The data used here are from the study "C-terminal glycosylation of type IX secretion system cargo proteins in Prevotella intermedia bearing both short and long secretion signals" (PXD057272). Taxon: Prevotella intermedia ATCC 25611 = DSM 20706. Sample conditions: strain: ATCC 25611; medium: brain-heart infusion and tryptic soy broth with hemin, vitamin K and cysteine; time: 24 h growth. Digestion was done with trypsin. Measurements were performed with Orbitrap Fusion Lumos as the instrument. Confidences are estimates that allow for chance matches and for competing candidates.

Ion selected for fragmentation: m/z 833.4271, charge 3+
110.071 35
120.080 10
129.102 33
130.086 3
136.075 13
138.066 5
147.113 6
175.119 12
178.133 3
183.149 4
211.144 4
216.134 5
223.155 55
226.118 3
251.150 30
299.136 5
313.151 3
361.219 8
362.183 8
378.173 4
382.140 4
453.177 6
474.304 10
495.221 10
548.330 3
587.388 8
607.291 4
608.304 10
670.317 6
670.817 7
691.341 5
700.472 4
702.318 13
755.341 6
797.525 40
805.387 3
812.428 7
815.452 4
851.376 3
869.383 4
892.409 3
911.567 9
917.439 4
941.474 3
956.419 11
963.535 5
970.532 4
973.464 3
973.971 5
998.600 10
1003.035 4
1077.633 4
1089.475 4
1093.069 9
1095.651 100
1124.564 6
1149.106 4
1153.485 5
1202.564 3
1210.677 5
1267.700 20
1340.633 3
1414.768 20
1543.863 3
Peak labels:
y1 +R	175.12
y3 +SV	361.22
y4 +L	474.30
y5 +L	587.39
y6 +L	700.47
y7 +P	797.53
y8 +N	911.57
y9 +S	998.60
y10 +P	1095.65
y10^2	548.33
y11 +D	1210.68
y12 +G	1267.70
y13 +F	1414.77
y15^2 +SK	815.45
y20^2	1124.56
b2 +HI	251.15
b4 +ED	495.22
b5 +L	608.30
b6 +M(+15.99)	755.34
b6^2	378.17
b7 +N	869.38
b8 +S	956.42
b12^2	702.32
b15^2 +PSN	851.38
y10-18	1077.63
b3-18	362.18
b6-64	691.34
b7-64	805.39
b10-18^2	607.29
a2	223.16
int(PL-28)	183.15
int(PL)	211.14
int(SK)	216.13
int(PSN)	299.14
imm H	110.07
imm F	120.08
Best match: HIEDLM(+15.99)NSKFGDPSNPLLLSVR (99%)
PTMs: oxidation on M6
Elemental formula: C109H176N30O35S
Theoretical neutral mass: 2497.2635 Da
Precursor mass error: -1.6 ppm
Matched intensity: 75%
Backbone bonds with an ion: 18 of 21
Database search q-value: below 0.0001
Precursor neutral mass: 2497.259 Da
Order not fixed by the main ion series: H1-I2, E3-D4, S20-V21